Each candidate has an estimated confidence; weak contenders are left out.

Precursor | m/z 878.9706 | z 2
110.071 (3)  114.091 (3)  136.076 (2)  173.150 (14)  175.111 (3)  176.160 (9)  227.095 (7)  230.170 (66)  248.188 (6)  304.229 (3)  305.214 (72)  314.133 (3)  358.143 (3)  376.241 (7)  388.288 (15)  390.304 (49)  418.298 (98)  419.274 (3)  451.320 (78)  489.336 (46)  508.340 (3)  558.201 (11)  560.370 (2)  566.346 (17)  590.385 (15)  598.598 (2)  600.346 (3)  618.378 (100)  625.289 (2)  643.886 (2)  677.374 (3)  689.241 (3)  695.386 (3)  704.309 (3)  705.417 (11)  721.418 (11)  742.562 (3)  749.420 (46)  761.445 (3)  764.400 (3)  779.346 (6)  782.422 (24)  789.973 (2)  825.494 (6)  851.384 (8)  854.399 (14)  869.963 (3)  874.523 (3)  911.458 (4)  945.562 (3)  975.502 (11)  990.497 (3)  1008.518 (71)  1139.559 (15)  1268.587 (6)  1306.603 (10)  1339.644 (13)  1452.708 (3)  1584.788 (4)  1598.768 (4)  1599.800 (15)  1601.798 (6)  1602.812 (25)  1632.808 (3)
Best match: (+304.21)-IAEMPESEDK(+304.21)
Reliability: 0.99
Theoretical neutral mass: 1755.9210 Da | Precursor mass error: +3.2 ppm | Bonds covered: 9 of 9 | Neutral mass: 1755.927 Da | Residues whose order the peaks leave open: none
Identified fragments:
305.214	intact tag
314.133	int(PES)
358.143	int(EMP)
390.304	a1
418.298	b1
451.320	y1
489.336	b2
558.201	int(PESED)
566.346	y2
590.385	a3
618.378	b3
677.374	y3-H2O
695.386	y3
749.420	b4
782.422	y4
869.963	parent-H2O++
911.458	y5
990.497	y6-H2O
1008.518	y6
1139.559	y7
1339.644	y9

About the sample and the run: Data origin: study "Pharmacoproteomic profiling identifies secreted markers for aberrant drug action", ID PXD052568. Biological source: Homo sapiens. The sample: strain: HepaRG. Proteins were cut into peptides with trypsin.